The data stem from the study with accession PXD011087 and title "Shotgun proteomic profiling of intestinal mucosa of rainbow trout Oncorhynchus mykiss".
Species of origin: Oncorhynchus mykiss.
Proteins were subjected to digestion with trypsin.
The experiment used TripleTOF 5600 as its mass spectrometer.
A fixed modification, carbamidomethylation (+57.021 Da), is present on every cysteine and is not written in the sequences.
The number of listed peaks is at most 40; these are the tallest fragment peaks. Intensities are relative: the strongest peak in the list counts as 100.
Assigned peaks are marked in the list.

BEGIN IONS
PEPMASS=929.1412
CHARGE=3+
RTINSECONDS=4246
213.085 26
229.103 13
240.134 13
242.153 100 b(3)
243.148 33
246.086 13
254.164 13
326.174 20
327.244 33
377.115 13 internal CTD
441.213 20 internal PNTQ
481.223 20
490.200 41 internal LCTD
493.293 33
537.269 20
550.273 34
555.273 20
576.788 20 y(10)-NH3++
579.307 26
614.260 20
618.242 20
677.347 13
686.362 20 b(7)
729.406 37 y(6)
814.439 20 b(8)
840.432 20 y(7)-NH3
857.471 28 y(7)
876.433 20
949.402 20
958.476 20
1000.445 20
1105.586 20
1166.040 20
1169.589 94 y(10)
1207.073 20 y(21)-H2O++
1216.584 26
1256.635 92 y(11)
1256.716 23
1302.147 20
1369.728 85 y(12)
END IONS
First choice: ALGITTEQLCTDLLSPNTQHVAQFK
Est. probability: 90%
PTMs: only the fixed ones
Calculated monoisotopic mass: 2784.4116 Da
Mass error: -3.5 ppm
Intensity explained: 52%
Neutral mass: 2784.402 Da
Order not fixed by the main ion series: A1-G3, I4-E7, L9-L13, P16-T18, H20-K25